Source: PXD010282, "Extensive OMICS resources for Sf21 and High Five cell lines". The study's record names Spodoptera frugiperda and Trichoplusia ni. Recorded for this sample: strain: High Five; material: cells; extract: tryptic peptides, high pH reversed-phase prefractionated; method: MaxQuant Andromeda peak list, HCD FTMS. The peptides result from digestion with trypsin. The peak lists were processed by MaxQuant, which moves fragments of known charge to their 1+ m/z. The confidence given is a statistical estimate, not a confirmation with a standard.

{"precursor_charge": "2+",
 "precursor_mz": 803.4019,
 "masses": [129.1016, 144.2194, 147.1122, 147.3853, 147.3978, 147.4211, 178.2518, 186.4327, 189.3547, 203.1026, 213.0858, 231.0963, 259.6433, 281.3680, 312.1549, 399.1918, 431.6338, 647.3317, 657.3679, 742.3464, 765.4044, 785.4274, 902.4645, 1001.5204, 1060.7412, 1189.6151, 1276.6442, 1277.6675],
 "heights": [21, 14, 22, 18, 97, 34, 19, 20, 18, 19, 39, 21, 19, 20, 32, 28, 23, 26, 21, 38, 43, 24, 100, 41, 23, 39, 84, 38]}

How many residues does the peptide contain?
15 residues.

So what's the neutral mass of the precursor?
Neutral mass = 2 × (m/z − 1.00728) = 1604.789 Da.

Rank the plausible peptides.
ETVSSTVHTTVDTTK [0.99]

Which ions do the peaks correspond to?
y1-H2O = 129.1016, y1 = 147.1122, a2 = 203.1026, b2-H2O = 213.0858, b2 = 231.0963, b3-H2O = 312.1549, b4-H2O = 399.1918, y6-NH3 = 647.3317, y7 = 765.4044, y8 = 902.4645, y9 = 1001.5204, y11 = 1189.6151, y12 = 1276.6442

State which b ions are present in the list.
b2.

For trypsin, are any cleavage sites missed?
No missed sites.

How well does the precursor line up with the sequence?
That is an error of -0.1 ppm, since the calculated m/z is 803.4019.